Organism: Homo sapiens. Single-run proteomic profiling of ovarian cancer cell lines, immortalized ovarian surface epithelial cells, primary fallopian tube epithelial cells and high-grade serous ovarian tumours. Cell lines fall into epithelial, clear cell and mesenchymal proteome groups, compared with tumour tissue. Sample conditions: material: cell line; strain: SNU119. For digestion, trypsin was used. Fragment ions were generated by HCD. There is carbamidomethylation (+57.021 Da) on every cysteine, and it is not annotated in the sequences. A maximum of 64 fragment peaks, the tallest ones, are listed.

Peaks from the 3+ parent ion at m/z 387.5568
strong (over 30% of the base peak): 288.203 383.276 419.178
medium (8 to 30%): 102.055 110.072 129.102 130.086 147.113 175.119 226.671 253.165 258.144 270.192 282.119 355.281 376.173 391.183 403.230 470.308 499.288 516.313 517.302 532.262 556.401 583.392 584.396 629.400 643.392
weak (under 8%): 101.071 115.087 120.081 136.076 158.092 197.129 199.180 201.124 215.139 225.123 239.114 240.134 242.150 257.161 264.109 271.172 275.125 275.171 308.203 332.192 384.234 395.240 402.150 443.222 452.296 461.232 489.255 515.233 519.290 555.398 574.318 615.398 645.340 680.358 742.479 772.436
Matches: {"(+43.01)-THHILIDLR": "confident"}
PTMs: carbamylation on the N-terminus
Molecular formula: C51H85N17O14
Error: +2.0 ppm
Intensity explained: 46%
Backbone bonds with an ion: 7 of 8
Protein's organism: Homo sapiens
Neutral mass: 1159.649 Da
Order not shown by the fragments: T1-H2
Interpreted peaks: [(110.072, "imm. H"), (158.092, "y1-NH3"), (175.119, "y1"), (264.109, "b2-H2O"), (270.192, "y2-H2O"), (275.125, "int HH"), (282.119, "b2"), (288.203, "y2"), (391.183, "a3"), (403.230, "y3"), (419.178, "b3"), (499.288, "y4-NH3"), (516.313, "y4"), (532.262, "b4"), (629.400, "y5"), (645.340, "b5"), (742.479, "y6")]